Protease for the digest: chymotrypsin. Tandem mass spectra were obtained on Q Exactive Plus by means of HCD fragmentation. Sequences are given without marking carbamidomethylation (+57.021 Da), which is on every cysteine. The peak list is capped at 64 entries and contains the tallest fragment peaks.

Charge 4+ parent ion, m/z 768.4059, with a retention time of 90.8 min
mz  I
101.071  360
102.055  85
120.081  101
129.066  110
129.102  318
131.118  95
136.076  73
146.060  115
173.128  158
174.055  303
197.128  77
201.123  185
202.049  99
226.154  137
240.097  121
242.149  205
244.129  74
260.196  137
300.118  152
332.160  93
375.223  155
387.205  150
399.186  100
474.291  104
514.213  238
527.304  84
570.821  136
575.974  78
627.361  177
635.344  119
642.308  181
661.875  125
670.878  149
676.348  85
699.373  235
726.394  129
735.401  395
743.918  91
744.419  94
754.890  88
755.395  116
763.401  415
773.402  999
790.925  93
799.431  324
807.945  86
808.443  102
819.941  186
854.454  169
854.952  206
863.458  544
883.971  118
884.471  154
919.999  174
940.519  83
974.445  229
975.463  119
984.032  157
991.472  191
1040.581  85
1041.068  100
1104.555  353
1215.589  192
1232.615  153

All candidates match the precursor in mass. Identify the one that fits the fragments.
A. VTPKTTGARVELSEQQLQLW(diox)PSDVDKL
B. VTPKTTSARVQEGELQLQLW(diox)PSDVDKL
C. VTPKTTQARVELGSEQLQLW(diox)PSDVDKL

(A)
In terms of matched b and y ions, the counts are 20 for A, 16 for B and 16 for C.

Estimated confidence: 90%
Labelled peaks: y2 260.196, y3 375.223, y4 474.291, y6 676.348, y7 773.402, y7++ 387.205, y8 991.472, y9 1104.555, y10 1232.615, b2 201.123, b11++ 570.821, b12++ 627.361, b13++ 670.878, b14++ 735.401, b15++ 799.431, b16++ 863.458, b16+++ 575.974, b17++ 919.999, b18++ 984.032, b19++ 1040.581, y7-H2O 755.395, y8-NH3 974.445, y10-NH3 1215.589, b13-H2O++ 661.875, b14-H2O++ 726.394, b16-H2O++ 854.454, b16-NH3++ 854.952, a2 173.128, int GA 129.066, int PK 226.154, int QL 242.149, int DK 244.129, int PSD 300.118, int LW(diox) 332.160, int PSDV 399.186, int PSDVD 514.213, int PSDVDK 642.308, imm. Q 101.071, imm. E 102.055